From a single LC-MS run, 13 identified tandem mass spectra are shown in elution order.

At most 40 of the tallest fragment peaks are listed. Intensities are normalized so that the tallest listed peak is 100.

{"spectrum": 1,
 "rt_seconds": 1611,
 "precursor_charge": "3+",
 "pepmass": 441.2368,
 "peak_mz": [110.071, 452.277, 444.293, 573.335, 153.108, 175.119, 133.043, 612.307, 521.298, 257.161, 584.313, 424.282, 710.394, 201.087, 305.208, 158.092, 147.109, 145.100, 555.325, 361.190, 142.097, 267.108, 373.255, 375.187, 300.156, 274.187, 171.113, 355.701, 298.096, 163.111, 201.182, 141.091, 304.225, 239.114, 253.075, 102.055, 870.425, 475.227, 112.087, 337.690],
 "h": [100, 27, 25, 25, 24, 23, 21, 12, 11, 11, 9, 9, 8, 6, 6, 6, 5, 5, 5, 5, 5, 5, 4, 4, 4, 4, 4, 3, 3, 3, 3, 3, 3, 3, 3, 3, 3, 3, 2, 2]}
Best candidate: (+304.21)-FC(+57.02)HEAVVR - 0.99
Elemental formula: C51[13C]7H92N17[15N]O15S | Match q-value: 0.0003 | Protein: Tyrosine-protein phosphatase non-receptor type 23 (PTPN23, A0A452E193) | Residues: 1425-1432 | Species: Capra hircus | Precursor neutral mass: 1320.689 Da
Fragment assignments: 110.071 imm(H) | 452.277 b1 | 444.293 y4 | 573.335 y5 | 175.119 y1 | 133.043 imm(C(cam)) | 612.307 b2 | 257.161 y2-NH3 | 584.313 a2 | 424.282 a1 | 710.394 y6 | 201.087 int EA | 158.092 y1-NH3 | 555.325 y5-H2O | 267.108 int HE | 373.255 y3 | 375.187 b3(2+) | 300.156 int EAV | 274.187 y2 | 171.113 int AV | 355.701 y6(2+) | 298.096 int C(+57.02)H | 239.114 int HE-CO | 102.055 imm(E) | 870.425 y7 | 475.227 b5(2+) | 112.087 imm(R-NH3)

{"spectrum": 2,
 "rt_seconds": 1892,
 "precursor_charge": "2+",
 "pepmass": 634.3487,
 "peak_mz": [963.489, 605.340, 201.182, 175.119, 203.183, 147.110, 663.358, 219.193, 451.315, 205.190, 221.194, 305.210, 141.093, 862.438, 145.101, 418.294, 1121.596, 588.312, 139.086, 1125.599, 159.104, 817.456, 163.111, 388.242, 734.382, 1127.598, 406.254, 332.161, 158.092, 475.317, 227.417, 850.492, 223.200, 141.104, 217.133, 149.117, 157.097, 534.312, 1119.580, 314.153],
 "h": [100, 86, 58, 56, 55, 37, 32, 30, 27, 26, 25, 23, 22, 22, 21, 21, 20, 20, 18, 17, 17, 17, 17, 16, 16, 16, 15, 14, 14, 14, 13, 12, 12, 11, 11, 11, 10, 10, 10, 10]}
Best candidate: (+304.21)-TQEPFSVR - 0.95
Elemental formula: C49[13C]7H90N15[15N]O17 | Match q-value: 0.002 | Precursor neutral mass: 1266.683 Da
Fragment assignments: 605.340 y5 | 175.119 y1 | 663.358 b3 | 305.210 tag ion | 862.438 y7 | 588.312 y5-NH3 | 734.382 y6 | 406.254 b1 | 332.161 int PFS | 158.092 y1-NH3 | 534.312 b2

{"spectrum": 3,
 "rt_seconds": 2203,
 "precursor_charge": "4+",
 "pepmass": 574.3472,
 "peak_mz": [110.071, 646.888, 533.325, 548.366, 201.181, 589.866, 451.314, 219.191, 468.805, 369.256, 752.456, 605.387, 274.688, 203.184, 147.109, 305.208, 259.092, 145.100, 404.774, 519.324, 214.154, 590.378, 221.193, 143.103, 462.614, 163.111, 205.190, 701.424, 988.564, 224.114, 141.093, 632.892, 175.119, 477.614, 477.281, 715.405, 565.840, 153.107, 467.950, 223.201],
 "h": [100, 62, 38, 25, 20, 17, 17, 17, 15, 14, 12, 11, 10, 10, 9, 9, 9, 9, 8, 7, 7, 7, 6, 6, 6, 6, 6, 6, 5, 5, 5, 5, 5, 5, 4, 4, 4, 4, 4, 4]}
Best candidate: (+304.21)-K(+304.21)AQEINHLFGPK(+304.21) - 0.99
Elemental formula: C84[13C]21H172N27[15N]3O26 | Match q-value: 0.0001 | Protein: Aspartoacylase (ASPA, A0A452G2W5) | Residues: 92-103 | Species: Capra hircus | Precursor neutral mass: 2293.360 Da
Fragment assignments: 110.071 imm(H) | 646.888 b6(2+) | 533.325 b4(2+) | 548.366 y2 | 589.866 b5(2+) | 451.314 y1 | 468.805 b3(2+) | 369.256 b1(2+) | 752.456 y4 | 605.387 y3 | 274.688 y2(2+) | 305.208 tag ion | 404.774 b2(2+) | 477.614 b7(3+) iso1 | 477.281 b7(3+)

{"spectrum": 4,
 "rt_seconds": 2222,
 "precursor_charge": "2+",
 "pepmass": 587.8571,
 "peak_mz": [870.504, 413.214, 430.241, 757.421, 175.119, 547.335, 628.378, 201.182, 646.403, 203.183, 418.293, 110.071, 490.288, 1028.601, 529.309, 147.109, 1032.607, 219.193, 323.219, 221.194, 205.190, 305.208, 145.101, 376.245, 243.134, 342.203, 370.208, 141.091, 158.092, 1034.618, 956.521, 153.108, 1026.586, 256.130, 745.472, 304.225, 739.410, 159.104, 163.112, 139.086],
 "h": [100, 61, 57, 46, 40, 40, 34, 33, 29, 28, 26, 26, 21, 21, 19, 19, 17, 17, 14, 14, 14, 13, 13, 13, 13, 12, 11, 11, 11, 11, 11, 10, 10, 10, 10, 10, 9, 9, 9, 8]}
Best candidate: (+304.21)-LEVVPGTR - 0.99
Elemental formula: C45[13C]7H91N14[15N]O15 | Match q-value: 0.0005 | Protein: Ras GTPase-activating protein 4B (LOC102184306, A0A452G8W3) | Residues: 124-131 | Species: Capra hircus | Precursor neutral mass: 1173.700 Da
Fragment assignments: 413.214 y4-NH3 | 430.241 y4 | 757.421 y7 | 175.119 y1 | 547.335 b2 | 628.378 y6 | 646.403 b3 | 418.293 b1 | 529.309 y5 | 370.208 y7-H2O(2+) | 158.092 y1-NH3 | 256.130 int PGT | 745.472 b4 | 739.410 y7-H2O

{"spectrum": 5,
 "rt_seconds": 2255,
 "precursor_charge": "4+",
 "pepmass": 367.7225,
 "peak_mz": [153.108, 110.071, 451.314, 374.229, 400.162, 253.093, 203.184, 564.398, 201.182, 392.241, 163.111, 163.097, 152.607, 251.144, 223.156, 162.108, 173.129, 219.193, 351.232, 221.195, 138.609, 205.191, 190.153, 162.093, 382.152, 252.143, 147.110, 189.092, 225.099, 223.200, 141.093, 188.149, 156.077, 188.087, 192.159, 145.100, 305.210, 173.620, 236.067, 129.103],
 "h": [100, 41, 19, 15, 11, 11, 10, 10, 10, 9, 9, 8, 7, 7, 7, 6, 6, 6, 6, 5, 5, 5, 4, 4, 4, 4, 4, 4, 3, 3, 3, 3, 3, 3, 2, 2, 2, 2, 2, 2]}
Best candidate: (+304.21)-SIFDHIK(+304.21) - 0.95
Elemental formula: C54[13C]14H110N16[15N]2O17 | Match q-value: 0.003 | Precursor neutral mass: 1466.861 Da
Fragment assignments: 110.071 imm(H) | 451.314 y1 | 400.162 int FDH | 564.398 y2 | 392.241 b1 | 351.232 y3(2+) | 305.210 tag ion

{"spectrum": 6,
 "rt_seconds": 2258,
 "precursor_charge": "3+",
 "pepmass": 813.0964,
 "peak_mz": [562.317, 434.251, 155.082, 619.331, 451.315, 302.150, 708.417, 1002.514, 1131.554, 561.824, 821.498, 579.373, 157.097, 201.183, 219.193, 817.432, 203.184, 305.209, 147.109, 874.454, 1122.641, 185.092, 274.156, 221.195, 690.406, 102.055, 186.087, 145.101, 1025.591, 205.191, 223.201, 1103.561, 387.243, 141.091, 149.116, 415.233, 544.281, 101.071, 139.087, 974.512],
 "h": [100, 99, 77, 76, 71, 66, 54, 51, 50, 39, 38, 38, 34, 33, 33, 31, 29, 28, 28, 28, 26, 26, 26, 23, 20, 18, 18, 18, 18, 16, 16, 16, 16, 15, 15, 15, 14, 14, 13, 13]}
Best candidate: (+304.21)-EQGPTGQEPSPGFLEQK(+304.21) - 0.99
Elemental formula: C93[13C]14H169N27[15N]2O35 | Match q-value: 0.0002 | Precursor neutral mass: 2436.267 Da
Fragment assignments: 562.317 b2 | 434.251 b1 | 155.082 int GP | 619.331 b3 | 451.315 y1 | 302.150 int PGF | 708.417 y3 | 1002.514 b7 | 1131.554 b8 | 561.824 y7(2+) | 821.498 y4 | 579.373 y2 | 157.097 int PS-CO | 817.432 b5 | 305.209 tag ion | 874.454 b6 | 1122.641 y7 | 185.092 int PS | 690.406 y3-H2O | 102.055 imm(E) | 186.087 int QG | 1025.591 y6 | 1103.561 a8 | 415.233 int PGFL | 101.071 imm(Q) | 974.512 a7

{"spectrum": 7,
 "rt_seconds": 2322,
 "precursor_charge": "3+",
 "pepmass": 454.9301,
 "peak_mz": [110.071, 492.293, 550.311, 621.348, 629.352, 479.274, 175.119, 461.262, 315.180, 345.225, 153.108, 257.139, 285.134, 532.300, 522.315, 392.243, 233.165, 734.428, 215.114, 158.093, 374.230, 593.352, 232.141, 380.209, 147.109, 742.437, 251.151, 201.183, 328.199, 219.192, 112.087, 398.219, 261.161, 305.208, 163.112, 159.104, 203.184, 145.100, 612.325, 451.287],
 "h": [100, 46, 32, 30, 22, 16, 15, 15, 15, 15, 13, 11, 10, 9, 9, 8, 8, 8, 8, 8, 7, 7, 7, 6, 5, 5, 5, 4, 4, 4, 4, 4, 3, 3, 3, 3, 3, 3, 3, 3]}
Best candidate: (+304.21)-SSAALHFLGR - 0.99
Elemental formula: C54[13C]7H99N18[15N]O16 | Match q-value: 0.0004 | Precursor neutral mass: 1361.768 Da
Fragment assignments: 110.071 imm(H) | 492.293 y4 | 550.311 b3 | 621.348 b4 | 629.352 y5 | 479.274 b2 | 175.119 y1 | 461.262 b2-H2O | 315.180 y5(2+) | 345.225 y3 | 257.139 int HF-CO | 285.134 int HF | 532.300 b3-H2O | 522.315 a3 | 392.243 b1 | 233.165 int FL-CO | 734.428 b5 | 215.114 y2-NH3 | 158.093 y1-NH3 | 593.352 a4 | 232.141 y2 | 742.437 y6 | 251.151 int LH | 328.199 y3-NH3 | 112.087 imm(R-NH3) | 398.219 int LHF | 261.161 int FL | 612.325 y5-NH3 | 451.287 a2

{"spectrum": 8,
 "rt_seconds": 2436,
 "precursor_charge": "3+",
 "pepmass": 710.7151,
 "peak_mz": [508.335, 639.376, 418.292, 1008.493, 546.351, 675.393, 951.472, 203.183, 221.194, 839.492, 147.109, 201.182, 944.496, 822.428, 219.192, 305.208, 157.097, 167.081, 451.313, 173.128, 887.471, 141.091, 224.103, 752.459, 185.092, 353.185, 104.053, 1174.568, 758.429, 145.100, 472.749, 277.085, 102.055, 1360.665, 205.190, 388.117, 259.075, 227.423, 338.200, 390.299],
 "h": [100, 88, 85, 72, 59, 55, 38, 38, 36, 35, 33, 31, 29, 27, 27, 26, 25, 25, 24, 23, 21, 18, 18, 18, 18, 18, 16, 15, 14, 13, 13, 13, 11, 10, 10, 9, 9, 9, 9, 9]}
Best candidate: (+304.21)-LQEM(+15.99)EGPSVSIMGK(+304.21) - 0.99
Elemental formula: C77[13C]14H156N22[15N]2O29S2 | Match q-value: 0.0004 | Precursor neutral mass: 2129.123 Da
Fragment assignments: 508.335 y2 | 639.376 y3 | 418.292 b1 | 1008.493 b6 | 546.351 b2 | 675.393 b3 | 951.472 b5 | 839.492 y5 | 944.496 b6-CH4SO | 822.428 b4 | 157.097 int PS-CO | 167.081 int PS-H2O | 451.313 y1 | 887.471 b5-CH4SO | 752.459 y4 | 185.092 int PS | 104.053 imm(M) | 1174.568 b8-H2O | 758.429 b4-CH4SO | 277.085 int EM(+15.99) | 102.055 imm(E) | 1360.665 b10-H2O | 259.075 int EM(+15.99)-H2O | 390.299 a1

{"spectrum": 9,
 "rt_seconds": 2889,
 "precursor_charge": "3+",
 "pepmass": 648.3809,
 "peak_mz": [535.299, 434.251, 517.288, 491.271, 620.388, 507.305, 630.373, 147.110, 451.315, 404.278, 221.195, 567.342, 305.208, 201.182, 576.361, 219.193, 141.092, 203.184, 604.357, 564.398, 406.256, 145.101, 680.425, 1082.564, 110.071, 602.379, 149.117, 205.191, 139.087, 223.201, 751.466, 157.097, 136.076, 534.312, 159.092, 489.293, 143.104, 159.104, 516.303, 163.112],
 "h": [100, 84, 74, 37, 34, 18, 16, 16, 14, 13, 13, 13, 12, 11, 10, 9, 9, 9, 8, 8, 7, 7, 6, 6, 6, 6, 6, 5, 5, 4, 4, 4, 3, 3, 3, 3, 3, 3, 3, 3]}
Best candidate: (+304.21)-VYLATDDPSLLK(+304.21) - 0.90
Elemental formula: C75[13C]14H147N19[15N]2O26 | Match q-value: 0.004 | Precursor neutral mass: 1942.121 Da
Fragment assignments: 451.315 y1 | 404.278 b1 | 567.342 b2 | 564.398 y2 | 680.425 b3 | 1082.564 b7 | 751.466 b4 | 136.076 imm(Y)

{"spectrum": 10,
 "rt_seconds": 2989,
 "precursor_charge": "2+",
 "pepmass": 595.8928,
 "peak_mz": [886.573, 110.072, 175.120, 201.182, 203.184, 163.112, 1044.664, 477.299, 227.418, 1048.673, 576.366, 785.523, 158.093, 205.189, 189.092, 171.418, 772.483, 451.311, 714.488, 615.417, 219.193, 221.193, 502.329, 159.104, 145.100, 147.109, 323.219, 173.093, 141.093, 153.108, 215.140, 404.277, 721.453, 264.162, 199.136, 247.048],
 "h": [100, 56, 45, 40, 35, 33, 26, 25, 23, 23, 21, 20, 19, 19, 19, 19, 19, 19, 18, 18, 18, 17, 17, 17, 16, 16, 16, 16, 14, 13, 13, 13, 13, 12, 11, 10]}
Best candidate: (+304.21)-TAVLTLIR - 0.95
Elemental formula: C47[13C]7H99N14[15N]O14 | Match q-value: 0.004 | Precursor neutral mass: 1189.771 Da
Fragment assignments: 175.120 y1 | 477.299 b2 | 576.366 b3 | 785.523 y7 | 158.093 y1-NH3 | 772.483 b5-H2O | 714.488 y6 | 615.417 y5 | 502.329 y4

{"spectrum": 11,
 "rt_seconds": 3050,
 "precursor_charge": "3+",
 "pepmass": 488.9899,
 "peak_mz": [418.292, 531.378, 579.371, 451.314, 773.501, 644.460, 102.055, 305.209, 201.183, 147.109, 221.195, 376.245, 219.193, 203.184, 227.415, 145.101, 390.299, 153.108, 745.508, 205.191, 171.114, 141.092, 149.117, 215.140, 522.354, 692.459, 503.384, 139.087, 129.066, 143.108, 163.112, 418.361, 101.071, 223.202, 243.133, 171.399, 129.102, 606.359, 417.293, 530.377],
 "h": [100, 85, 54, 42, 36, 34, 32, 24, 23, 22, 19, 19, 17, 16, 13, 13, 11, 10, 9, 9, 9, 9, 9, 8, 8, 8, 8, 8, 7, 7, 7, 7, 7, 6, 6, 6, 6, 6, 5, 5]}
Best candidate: (+304.21)-ILLEIGAK(+304.21) - 0.99
Elemental formula: C54[13C]14H121N15[15N]2O17 | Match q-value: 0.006 | Precursor neutral mass: 1463.948 Da
Fragment assignments: 418.292 b1 | 531.378 b2 | 579.371 y3 | 451.314 y1 | 773.501 b4 | 644.460 b3 | 102.055 imm(E) | 305.209 tag ion | 390.299 a1 | 745.508 a4 | 171.114 int IG | 522.354 y2 | 692.459 y4 | 503.384 a2 | 129.066 int GA | 101.071 int GA-CO | 243.133 int LE

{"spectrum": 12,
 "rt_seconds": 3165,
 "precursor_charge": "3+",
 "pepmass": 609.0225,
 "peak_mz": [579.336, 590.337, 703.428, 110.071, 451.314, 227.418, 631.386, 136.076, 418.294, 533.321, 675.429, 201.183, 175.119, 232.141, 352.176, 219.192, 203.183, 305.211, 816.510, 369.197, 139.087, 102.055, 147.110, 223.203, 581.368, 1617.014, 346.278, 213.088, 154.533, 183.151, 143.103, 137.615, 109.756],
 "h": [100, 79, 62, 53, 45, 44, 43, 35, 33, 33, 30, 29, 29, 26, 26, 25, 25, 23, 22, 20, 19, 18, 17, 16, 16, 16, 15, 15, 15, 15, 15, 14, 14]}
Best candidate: (+304.21)-LDGILSETIPIHGR - 0.99
Elemental formula: C74[13C]7H137N22[15N]O24 | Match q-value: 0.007 | Precursor neutral mass: 1824.046 Da
Fragment assignments: 579.336 y5 | 590.337 b3 | 703.428 b4 | 110.071 imm(H) | 418.294 b1 | 533.321 b2 | 675.429 a4 | 175.119 y1 | 232.141 y2 | 352.176 y3-NH3 | 305.211 tag ion | 816.510 b5 | 369.197 y3 | 102.055 imm(E)

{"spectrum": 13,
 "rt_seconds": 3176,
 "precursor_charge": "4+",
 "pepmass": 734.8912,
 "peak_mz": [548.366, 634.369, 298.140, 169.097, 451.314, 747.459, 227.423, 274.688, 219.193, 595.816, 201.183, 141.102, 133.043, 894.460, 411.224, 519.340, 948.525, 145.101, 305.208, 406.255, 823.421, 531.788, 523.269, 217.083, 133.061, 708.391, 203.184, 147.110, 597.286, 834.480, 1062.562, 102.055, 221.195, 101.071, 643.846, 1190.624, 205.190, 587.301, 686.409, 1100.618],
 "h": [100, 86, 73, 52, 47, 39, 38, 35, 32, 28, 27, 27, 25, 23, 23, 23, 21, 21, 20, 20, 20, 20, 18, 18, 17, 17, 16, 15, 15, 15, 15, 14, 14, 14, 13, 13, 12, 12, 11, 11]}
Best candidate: (+304.21)-TLDLSNNQLSEIPAELADC(+57.02)PK(+304.21) - 0.99
Elemental formula: C112[13C]14H210N32[15N]2O43S | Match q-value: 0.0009 | Precursor neutral mass: 2935.536 Da
Fragment assignments: 548.366 y2 | 634.369 b3 | 298.140 int PAE | 169.097 int PA | 451.314 y1 | 747.459 b4 | 274.688 y2(2+) | 141.102 int PA-CO | 133.043 imm(C(cam)) | 894.460 y5 | 519.340 b2 | 948.525 b6 | 305.208 tag ion | 406.255 b1 | 823.421 y4 | 708.391 y3 | 597.286 int PAELAD | 834.480 b5 | 1062.562 b7 | 102.055 imm(E) | 101.071 imm(Q) | 1190.624 b8

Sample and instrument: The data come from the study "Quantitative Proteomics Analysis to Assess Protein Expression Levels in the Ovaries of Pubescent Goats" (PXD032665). The sample under study is from Capra hircus. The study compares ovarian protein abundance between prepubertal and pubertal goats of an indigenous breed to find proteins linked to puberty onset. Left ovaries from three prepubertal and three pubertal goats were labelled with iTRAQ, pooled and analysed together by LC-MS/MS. The enzyme used for digestion was trypsin. Recorded on Q Exactive HF.